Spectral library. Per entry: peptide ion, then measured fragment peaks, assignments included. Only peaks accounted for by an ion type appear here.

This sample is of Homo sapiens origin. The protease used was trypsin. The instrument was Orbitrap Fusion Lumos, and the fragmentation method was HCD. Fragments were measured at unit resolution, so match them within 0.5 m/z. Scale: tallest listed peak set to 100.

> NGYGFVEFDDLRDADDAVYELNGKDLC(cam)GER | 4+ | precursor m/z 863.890
172.0	100	b2
175.1	33	y1
304.2	30	y2
318.1	34	b3-NH3 or y5++
335.2	98	b3
361.2	21	y3
392.1	26	b4
467.7	13	y8++
521.2	28	y4
634.3	58	y5
635.2	20	y5 iso1
749.4	69	y6
750.3	29	y6 iso1
877.5	23	y7
917.4	12	y8-NH3
934.5	56	y8
935.5	39	y8 iso1
1020.4	12	y18++
1031.5	33	b27+++ or y9-NH3
1048.5	90	y9
1049.5	54	y9 iso1
1144.5	18	b10
1161.6	55	y10
1162.6	43	y10 iso1
1273.6	20	y11-NH3
1290.6	50	y11
1291.7	43	y11 iso1
1408.1	18	y24++
1436.7	20	y12-NH3
1437.7	21	y12-NH3 iso1
1453.7	45	y12
1454.6	36	y12 iso1
Probability correct: 99%